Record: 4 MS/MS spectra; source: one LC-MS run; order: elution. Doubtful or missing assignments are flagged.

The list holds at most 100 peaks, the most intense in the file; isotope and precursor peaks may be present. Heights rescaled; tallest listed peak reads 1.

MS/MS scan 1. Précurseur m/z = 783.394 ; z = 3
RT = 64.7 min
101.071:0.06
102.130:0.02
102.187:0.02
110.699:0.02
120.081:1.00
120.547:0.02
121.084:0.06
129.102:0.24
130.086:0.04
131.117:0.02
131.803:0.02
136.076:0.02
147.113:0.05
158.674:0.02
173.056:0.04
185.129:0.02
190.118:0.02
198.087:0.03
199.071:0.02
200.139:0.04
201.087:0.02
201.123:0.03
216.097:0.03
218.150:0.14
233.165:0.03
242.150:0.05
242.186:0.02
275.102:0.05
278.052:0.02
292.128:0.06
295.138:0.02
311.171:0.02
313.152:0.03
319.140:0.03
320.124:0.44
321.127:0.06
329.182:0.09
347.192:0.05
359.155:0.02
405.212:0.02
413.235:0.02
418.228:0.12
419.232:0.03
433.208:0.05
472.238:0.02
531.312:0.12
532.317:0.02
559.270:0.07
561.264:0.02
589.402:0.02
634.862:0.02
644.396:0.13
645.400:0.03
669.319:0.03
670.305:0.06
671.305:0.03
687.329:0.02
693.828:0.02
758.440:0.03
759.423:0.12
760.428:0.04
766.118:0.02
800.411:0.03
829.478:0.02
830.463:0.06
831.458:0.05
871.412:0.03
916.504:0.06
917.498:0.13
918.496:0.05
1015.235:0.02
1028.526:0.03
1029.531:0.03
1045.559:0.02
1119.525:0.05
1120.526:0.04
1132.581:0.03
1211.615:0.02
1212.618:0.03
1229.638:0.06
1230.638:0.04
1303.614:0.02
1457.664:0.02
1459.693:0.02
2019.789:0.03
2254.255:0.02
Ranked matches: {"N(deam)GFIQSLKDDPSQSAN(deam)LLAEAK": "98%"}
Modified residues: deamidation on N1 and deamidation on N16
Share of listed intensity explained: 81%
Cleavages seen: 17 of 21
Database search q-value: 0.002
From protein: Immunoglobulin G-binding protein A (spa, P38507)
Taxon: Staphylococcus aureus
Precursor neutral mass: 2347.160 Da
Fragment matches: immonium Q = 101.07, immonium F = 120.08, immonium F isotope = 121.08, y1-H2O = 129.10, y1-NH3 = 130.09, y1 = 147.11, b2 = 173.06, LA internal = 185.13, QS-H2O internal = 198.09, y2-H2O = 200.14, AE internal = 201.09, y2-NH3 = 201.12, QS internal = 216.10, y2 = 218.15, IQ internal = 242.15, LK internal = 242.19, a3 = 292.13, PSQ-H2O internal = 295.14, PSQ internal = 313.15, b3 = 320.12, b3 isotope = 321.13, y3-H2O = 329.18, y3 = 347.19, KDD internal = 359.16, a4 = 405.21, y4 = 418.23, y4 isotope = 419.23, b4 = 433.21, LKDD internal = 472.24, y5 = 531.31, y5 isotope = 532.32, b5 = 561.26, y6 = 644.40, y6 isotope = 645.40, y7 = 759.42, y7 isotope = 760.43, y8 = 830.46, y9 = 917.50, y9 isotope = 918.50, y10-NH3 = 1028.53, y10-NH3 isotope = 1029.53, y10 = 1045.56, b10 = 1119.53, b10 isotope = 1120.53, y11 = 1132.58, y12-H2O = 1211.62, y12-NH3 = 1212.62, y12 = 1229.64, y12 isotope = 1230.64, b12 = 1303.61, y14 = 1459.69

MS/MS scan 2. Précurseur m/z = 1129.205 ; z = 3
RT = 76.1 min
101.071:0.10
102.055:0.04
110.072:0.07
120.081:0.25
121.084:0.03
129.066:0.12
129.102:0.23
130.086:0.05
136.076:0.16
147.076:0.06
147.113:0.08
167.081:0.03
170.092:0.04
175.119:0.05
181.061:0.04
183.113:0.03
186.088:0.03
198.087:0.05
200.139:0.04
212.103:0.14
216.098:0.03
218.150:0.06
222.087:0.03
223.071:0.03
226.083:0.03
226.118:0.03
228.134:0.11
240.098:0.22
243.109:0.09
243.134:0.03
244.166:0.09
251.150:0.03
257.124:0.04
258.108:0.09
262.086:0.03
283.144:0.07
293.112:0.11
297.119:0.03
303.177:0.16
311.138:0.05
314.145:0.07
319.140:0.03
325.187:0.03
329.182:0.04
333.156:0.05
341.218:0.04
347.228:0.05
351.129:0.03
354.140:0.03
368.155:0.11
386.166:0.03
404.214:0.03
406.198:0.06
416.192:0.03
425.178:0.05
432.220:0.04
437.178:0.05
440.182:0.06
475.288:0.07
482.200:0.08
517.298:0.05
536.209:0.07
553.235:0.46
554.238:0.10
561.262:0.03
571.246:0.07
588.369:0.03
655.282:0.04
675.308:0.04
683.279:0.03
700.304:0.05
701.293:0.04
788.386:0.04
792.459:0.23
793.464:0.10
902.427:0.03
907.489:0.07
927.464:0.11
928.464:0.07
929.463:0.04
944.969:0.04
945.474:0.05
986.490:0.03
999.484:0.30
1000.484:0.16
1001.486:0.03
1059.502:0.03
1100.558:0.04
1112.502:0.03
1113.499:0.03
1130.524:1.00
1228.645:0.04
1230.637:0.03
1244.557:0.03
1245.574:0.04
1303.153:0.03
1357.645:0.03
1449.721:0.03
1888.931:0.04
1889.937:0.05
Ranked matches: {"EQQNAFYEILNM(ox)PNLN(deam)EEQRN(deam)GFIQSLK": "45%", "EQQNAFYEILNM(ox)PN(deam)LNEEQRN(deam)GFIQSLK": "40%", "something unlisted": "15%"}
These differ only in where the modification sits.
From protein: Immunoglobulin G-binding protein A (spa, P38507)
Taxon: Staphylococcus aureus
Precursor neutral mass: 3384.593 Da
Fragment matches, assuming the first: immonium Q = 101.07, a1 = 102.06, immonium F = 120.08, immonium F isotope = 121.08, y1-H2O = 129.10, y1-NH3 = 130.09, immonium Y = 136.08, y1 = 147.11, b2-H2O = 240.10, b2 = 258.11, QNA internal = 314.15, PNL internal = 325.19, IQS internal = 329.18, NAF internal = 333.16, ILN internal = 341.22, y3 = 347.23, b3-H2O = 368.16, b3 = 386.17, YEI internal = 406.20, FYE internal = 440.18, y4 = 475.29, b4-H2O = 482.20, b5-H2O = 553.24, b5-H2O isotope = 554.24, b5 = 571.25, y5 = 588.37, b6-H2O = 700.30, b6-NH3 = 701.29, y7 = 792.46, y7 isotope = 793.46, y8 = 907.49, y16++ = 944.97, y16++ isotope = 945.47, y12 = 1449.72, y16 = 1888.93, y16 isotope = 1889.94

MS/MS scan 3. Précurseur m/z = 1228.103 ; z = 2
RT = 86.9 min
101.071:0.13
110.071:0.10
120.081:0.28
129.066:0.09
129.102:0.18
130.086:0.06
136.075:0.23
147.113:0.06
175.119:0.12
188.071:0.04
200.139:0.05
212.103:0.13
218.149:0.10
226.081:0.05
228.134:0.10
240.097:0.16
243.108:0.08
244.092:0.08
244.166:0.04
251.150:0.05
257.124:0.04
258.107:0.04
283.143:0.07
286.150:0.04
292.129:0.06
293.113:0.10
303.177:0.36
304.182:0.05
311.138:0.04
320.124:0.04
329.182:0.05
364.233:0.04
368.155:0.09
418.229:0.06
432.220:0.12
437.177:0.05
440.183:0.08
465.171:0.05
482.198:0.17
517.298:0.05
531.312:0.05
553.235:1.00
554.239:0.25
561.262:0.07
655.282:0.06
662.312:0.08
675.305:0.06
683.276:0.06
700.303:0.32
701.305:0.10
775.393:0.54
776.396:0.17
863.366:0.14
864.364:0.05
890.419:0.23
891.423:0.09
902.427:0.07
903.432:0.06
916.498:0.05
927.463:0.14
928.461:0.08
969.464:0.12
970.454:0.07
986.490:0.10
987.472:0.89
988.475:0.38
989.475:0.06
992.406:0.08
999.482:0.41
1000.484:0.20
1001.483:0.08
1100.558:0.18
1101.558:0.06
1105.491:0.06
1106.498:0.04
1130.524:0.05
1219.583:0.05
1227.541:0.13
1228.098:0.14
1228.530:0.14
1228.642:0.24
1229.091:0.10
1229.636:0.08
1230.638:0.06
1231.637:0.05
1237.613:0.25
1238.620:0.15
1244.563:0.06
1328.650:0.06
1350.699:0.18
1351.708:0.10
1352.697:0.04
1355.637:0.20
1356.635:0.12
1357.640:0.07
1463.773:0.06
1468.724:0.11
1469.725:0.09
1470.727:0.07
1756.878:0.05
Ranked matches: unidentified
Precursor neutral mass: 2454.191 Da

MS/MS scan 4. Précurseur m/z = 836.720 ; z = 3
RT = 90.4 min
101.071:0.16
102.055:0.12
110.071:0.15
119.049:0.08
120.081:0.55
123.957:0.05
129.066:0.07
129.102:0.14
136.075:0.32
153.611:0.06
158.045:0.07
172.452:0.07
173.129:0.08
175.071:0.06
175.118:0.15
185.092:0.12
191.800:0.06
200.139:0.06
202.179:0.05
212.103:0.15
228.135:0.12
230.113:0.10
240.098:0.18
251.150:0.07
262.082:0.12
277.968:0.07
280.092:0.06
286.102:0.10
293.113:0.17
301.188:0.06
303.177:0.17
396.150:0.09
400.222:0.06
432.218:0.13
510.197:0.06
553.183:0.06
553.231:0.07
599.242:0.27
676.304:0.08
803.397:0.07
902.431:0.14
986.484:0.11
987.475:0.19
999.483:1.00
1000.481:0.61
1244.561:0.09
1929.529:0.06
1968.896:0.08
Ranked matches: {"(fo)-EQQNAFYEILNMPNLNEEQR": "40%", "something unlisted": "60%"}
Precursor neutral mass: 2507.138 Da
Fragment matches: immonium Q = 101.07, immonium E = 102.06, immonium F = 120.08, immonium Y = 136.08, b1 = 158.05, y1 = 175.12, LN-CO internal = 200.14, PN internal = 212.10, LN internal = 228.14, b2 = 286.10, YE internal = 293.11, y2 = 303.18, b3-H2O = 396.15, y3 = 432.22, b4-H2O = 510.20, b5 = 599.24, y7 = 902.43, y8 = 999.48, y8 isotope = 1000.48, y10 = 1244.56

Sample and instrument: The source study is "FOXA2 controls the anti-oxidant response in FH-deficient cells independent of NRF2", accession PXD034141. The sample comes from Mus musculus. Proteolysis was carried out with trypsin. The mass spectrometer used was Q Exactive HF, with HCD as the fragmentation method.